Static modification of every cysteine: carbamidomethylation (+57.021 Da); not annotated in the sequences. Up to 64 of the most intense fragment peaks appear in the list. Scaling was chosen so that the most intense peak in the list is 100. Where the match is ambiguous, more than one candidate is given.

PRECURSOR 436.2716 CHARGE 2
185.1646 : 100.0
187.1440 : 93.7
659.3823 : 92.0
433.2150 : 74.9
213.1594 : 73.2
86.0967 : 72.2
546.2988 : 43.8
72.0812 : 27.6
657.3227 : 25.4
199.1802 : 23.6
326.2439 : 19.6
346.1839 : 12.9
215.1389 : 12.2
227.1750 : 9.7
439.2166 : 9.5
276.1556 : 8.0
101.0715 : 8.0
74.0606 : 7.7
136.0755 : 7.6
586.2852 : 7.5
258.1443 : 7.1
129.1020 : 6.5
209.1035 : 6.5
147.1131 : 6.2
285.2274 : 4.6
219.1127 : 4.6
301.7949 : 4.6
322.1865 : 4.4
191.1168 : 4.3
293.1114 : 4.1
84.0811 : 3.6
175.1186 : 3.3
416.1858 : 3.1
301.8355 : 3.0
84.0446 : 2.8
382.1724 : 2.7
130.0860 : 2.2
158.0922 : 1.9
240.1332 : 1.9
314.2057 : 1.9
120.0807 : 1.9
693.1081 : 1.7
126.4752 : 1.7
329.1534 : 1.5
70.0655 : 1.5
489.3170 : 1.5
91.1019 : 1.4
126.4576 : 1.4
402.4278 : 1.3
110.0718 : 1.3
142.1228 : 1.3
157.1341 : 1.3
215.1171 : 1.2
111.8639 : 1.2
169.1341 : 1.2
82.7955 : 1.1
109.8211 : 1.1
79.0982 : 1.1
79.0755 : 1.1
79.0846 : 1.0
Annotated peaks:
| m/z | ion |
|---|---|
| 175.1186 | y1 +R |
| 346.1839 | y4 +GGG |
| 433.2150 | y5 +S |
| 546.2988 | y6 +I |
| 659.3823 | y7 +L |
| 213.1594 | b2 +VI |
| 326.2439 | b3 +L |
| 158.0922 | y1-NH3 |
| 329.1534 | y4-NH3 |
| 416.1858 | y5-NH3 |
| 185.1646 | a2 |
| 199.1802 | IL-CO internal |
| 227.1750 | IL internal |
| 240.1332 | ISG-H2O internal |
| 258.1443 | ISG internal |
| 314.2057 | LIS internal |
| 72.0812 | imm(V) |
| 86.0967 | imm(L/I) |
Suggested sequence: VILISGGGR
Confidence in the match: 99%
Mods: none; Formula: C38H70N12O11; Monoisotopic mass: 870.5287 Da; Mass error: -0.1 ppm; Bond coverage: 5 of 8; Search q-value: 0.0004; Residues whose order the peaks leave open: V1-I2

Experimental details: The biological source of the sample is Sordaria macrospora. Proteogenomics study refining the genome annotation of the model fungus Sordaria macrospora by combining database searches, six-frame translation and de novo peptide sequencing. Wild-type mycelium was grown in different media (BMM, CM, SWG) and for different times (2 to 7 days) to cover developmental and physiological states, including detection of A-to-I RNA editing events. Conditions of this sample: strain: R19027 (wild type); genotype: wild type; genome: PRJNA391581; material: mycelium; time: 7 days; medium: BMM liquid medium; method: trypsin digestion, pH 8. The sample was digested using trypsin.